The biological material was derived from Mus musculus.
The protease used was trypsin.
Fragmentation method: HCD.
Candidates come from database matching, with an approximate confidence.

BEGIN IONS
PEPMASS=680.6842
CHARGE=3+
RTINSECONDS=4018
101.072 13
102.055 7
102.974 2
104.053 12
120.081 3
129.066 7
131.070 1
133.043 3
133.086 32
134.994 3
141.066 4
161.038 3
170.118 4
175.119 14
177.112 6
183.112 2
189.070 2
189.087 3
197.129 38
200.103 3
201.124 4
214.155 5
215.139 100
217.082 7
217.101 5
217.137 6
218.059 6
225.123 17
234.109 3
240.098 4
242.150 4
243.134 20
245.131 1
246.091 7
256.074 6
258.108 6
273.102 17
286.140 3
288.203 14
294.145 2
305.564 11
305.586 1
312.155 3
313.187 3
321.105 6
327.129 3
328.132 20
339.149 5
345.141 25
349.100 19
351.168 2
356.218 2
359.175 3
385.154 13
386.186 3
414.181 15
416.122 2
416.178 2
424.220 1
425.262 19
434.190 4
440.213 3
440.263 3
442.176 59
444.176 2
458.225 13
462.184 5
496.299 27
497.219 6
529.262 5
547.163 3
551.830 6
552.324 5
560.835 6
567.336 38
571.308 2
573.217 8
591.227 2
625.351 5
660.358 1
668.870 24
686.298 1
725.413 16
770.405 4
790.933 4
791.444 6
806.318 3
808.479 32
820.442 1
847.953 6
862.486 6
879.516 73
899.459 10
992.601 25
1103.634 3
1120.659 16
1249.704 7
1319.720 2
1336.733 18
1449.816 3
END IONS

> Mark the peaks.
y1 = 175.119, y2 = 288.203, y3 = 425.262, y4 = 496.299, y5 = 567.336, y7 = 808.479, y8 = 879.516, y8++ = 440.263, y9 = 992.601, y10 = 1120.659, y10++ = 560.835, y11 = 1249.704, y11++ = 625.351, y12 = 1336.733, y12++ = 668.870, y13 = 1449.816, y13++ = 725.413, y14++ = 790.933, y16++ = 847.953, y17++ = 899.459, b2 = 243.134, b6 = 591.227, y8-NH3 = 862.486, y10-NH3 = 1103.634, y10-NH3++ = 552.324, y12-NH3++ = 660.358, b2-H2O = 225.123, b3-H2O = 328.132, b4-H2O = 385.154, b5-H2O = 442.176, b6-H2O = 573.217, b7-H2O = 686.298, a1 = 102.055, a2 = 215.139, internal-CG-CO = 133.043, internal-CG = 161.038, internal-IS-H2O = 183.112, internal-GM = 189.070, internal-SE-CO = 189.087, internal-AQ = 200.103, internal-IS = 201.124, internal-QI-CO = 214.155, internal-SE = 217.082, internal-LC = 217.101, internal-MI-CO = 217.137, internal-CGG = 218.059, internal-EQ-H2O = 240.098, internal-QI = 242.150, internal-MI = 245.131, internal-GGM = 246.091, internal-EQ = 258.108, internal-QIA = 313.187, internal-SEQ-H2O = 327.129, internal-SEQ = 345.141, internal-CGGM = 349.100, internal-GGMI = 359.175, internal-ISEQ = 458.225, immonium Q = 101.072, immonium M = 104.053, y14++ M+1 = 791.444

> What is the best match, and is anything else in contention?
ELCGGMISEQIAQLAAHLR (confidence 99%)